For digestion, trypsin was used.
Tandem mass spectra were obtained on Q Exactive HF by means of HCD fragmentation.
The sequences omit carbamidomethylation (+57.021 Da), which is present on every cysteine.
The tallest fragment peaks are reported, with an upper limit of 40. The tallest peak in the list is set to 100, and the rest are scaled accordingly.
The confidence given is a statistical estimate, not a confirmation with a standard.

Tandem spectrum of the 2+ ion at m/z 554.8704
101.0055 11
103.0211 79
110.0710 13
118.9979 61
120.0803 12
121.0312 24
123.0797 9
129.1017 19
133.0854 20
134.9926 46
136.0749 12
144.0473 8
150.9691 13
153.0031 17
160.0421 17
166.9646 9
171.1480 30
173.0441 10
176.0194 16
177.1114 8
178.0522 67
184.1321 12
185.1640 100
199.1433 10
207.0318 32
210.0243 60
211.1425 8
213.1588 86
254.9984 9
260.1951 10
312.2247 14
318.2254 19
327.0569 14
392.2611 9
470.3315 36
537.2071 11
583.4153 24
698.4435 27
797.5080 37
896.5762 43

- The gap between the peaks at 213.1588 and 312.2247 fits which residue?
  The observed gap, 99.0659, agrees with the residue mass of valine (V), 99.0684.

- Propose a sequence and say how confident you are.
  VLVVDLPILK
P(correct): 0.99

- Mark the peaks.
  y1-H2O = 129.1017 | a2 = 185.1640 | b2 = 213.1588 | y2 = 260.1951 | b3 = 312.2247 | y4 = 470.3315 | y5 = 583.4153 | y6 = 698.4435 | y7 = 797.5080 | y8 = 896.5762

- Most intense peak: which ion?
  That peak, m/z 185.1640, is a2: the first 2 residues (VL), charge 1+, minus CO.